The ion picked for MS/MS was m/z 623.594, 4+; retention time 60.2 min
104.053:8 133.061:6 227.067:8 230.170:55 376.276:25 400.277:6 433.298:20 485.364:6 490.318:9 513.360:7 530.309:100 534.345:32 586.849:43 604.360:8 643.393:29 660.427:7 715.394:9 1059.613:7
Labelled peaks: 104.053: immonium M, 230.170: cleaved tag, 376.276: y1, 490.318: y2, 530.309: b5++, 586.849: b6++, 604.360: y3, 643.393: b7++, 715.394: y4-NH3, 1059.613: b5
Proposed peptides:
1. [+229.1629]-K[+229.1629]LEDDILIMDDQNNK[+229.1629] - 90%
Formula: C99[13C]12H186N23[15N]3O35S
Bonds covered: 6 of 14
Taxon: Danio rerio
Observed mass: 2490.347 Da
Residues the ladder does not order: K1-D5, I8-Q12

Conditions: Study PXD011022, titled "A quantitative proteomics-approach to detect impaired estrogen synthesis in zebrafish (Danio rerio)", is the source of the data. Sample origin: Danio rerio. Recorded for this sample: material: testis; time: 21 days exposure. Proteins were digested with trypsin. The instrument in this experiment was Q Exactive.